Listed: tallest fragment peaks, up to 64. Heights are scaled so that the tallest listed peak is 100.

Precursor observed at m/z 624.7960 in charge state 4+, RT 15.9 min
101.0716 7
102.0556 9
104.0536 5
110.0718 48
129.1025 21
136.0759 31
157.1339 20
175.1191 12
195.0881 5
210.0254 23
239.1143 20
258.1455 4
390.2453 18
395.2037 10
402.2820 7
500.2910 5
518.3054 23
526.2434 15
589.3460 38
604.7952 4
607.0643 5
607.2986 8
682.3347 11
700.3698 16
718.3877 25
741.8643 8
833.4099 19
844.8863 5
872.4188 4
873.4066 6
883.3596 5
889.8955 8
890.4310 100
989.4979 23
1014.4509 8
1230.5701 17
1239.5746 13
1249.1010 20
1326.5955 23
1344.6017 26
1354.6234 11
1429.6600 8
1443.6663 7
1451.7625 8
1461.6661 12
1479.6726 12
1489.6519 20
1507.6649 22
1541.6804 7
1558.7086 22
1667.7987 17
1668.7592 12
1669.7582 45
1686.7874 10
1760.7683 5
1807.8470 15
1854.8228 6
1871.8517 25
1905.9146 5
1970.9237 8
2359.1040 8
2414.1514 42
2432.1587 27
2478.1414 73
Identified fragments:
101.07: imm Q
102.06: imm E
104.05: imm M
110.07: imm H
136.08: imm Y
175.12: y1
239.11: b2
258.15: internal-TGV
390.25: y3
395.20: b4
500.29: y4-H2O
518.31: y4
526.24: b5
589.35: y5
607.30: b6-H2O
682.33: b7
700.37: y6-H2O
718.39: y6
741.86: y13^2
833.41: y7
872.42: y8-H2O
873.41: y8-NH3
889.90: b17^2
890.43: y8
989.50: y9
1014.45: b10
1326.60: b13-H2O
1344.60: b13
1354.62: y12
1443.67: b14-CH4SO
1479.67: a14
1489.65: b14-H2O
1507.66: b14
1667.80: y15
1760.77: b17-H2O
1807.85: y17-CH4SO
1854.82: y17-NH3
1871.85: y17
1970.92: y18
2359.10: y22
ID: HTGVMVGM[+15.9949]GQKDSYVGDEAQSKR - confident, 99%
PTMs: oxidation on M8 | Calculated mass: 2495.1533 Da | Precursor error: +0.6 ppm | Bonds covered: 18 of 22 | Neutral mass: 2495.155 Da | Order not shown by the fragments: G3-V4, G9-Q10, D12-S13, S21-K22

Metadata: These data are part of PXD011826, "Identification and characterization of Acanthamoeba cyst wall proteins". The sample material stems from Acanthamoeba castellanii str. Neff. Recorded for this sample: strain: Neff; material: purified mature cyst walls. Protease used: trypsin.